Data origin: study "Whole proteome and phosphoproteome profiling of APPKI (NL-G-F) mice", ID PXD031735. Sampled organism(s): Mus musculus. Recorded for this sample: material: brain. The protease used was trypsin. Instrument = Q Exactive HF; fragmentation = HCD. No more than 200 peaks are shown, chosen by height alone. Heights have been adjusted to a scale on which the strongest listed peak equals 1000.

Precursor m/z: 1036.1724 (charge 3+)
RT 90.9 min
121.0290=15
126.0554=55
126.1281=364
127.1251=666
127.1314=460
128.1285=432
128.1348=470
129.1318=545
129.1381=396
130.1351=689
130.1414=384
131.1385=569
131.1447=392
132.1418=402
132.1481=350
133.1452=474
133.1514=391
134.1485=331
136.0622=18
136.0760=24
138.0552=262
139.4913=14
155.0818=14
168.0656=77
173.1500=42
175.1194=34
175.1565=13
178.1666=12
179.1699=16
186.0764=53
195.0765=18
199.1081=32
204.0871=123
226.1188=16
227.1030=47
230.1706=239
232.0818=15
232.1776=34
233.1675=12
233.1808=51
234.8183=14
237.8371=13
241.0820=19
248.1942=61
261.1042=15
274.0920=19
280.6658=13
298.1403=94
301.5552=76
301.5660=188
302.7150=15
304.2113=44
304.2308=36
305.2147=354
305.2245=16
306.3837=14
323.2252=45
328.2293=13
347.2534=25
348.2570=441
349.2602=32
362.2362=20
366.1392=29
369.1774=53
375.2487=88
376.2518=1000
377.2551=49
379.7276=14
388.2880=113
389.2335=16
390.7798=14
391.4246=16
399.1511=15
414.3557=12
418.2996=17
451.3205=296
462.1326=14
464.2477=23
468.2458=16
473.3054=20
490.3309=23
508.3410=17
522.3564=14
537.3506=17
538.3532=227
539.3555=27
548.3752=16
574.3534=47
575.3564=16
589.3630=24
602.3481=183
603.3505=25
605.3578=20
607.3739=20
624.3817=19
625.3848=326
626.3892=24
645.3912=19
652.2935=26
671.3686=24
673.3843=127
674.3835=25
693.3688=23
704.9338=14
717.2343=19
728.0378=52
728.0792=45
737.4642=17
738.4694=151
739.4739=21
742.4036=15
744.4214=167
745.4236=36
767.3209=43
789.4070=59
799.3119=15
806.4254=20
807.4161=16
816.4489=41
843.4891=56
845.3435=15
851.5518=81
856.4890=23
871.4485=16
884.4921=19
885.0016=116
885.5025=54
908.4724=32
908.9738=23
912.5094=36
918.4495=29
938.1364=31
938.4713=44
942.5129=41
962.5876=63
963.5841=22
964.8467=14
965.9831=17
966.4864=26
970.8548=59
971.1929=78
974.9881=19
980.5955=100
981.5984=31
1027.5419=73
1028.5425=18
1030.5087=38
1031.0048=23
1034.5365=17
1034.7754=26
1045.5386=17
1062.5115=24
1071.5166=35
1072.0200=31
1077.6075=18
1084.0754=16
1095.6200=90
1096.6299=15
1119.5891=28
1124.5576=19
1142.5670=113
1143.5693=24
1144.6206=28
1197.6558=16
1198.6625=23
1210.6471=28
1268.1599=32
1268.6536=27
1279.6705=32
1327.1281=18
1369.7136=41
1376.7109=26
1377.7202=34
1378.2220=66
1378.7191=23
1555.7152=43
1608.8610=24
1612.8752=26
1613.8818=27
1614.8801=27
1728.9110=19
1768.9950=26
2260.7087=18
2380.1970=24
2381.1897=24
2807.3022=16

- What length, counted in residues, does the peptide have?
  The peptide has 20 residues.

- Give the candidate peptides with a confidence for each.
  [+304.2071]-APEAAVS[+79.9663]DDGK[+304.2071]S[+79.9663]DDELLSSK[+304.2071] (0.99)

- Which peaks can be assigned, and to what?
  451.32 y1, 538.35 y2, 625.38 y3, 738.47 y4, 851.55 y5, 980.60 y6, 1095.62 y7, 1210.65 y8, 376.25 b1, 473.31 b2, 602.35 b3, 673.38 b4, 744.42 b5, 843.49 b6, 607.37 y3-H2O, 962.59 y6-H2O, 1077.61 y7-H2O, 1279.67 y9-H3PO4, 856.49 y10-H3PO4 2+, 1769.00 y11-H3PO4, 885.00 y11-H3PO4 2+, 942.51 y12-H3PO4 2+, 912.51 b7-H3PO4, 1027.54 b8-H3PO4, 1142.57 b9-H3PO4, 816.45 b11-H3PO4 2+, 348.26 a1, 574.35 a3, 645.39 a4, 199.11 internal PE-CO, 227.10 internal PE, 298.14 internal PEA, 369.18 internal PEAA, 468.25 internal PEAAV, 490.33 internal GK[+304.2071], 605.36 internal DGK[+304.2071], 305.21 tag ion, 126.13 reporter, 127.13 reporter, 127.13 reporter, 128.13 reporter, 128.13 reporter, 129.13 reporter, 129.14 reporter, 130.14 reporter, 130.14 reporter, 131.14 reporter, 131.14 reporter, 132.14 reporter, 132.15 reporter, 133.15 reporter, 133.15 reporter, 134.15 reporter, 349.26 a1 isotope, 377.26 b1 isotope, 539.36 y2 isotope, 575.36 a3 isotope, 603.35 b3 isotope, 626.39 y3 isotope, 674.38 b4 isotope, 739.47 y4 isotope, 745.42 b5 isotope, 885.50 y11-H3PO4 2+ isotope, 963.58 y6-H2O isotope, 981.60 y6 isotope, 1028.54 b8-H3PO4 isotope, 1096.63 y7 isotope, 1143.57 b9-H3PO4 isotope

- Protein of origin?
  Neuron navigator 1 (Nav1, Q8CH77), residues 191 to 210.

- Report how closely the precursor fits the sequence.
  We calculate m/z 1036.1732, so the error is -0.8 ppm.

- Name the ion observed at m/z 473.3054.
  At m/z 473.3054: b2, corresponding to the first 2 residues (AP), charge 1+.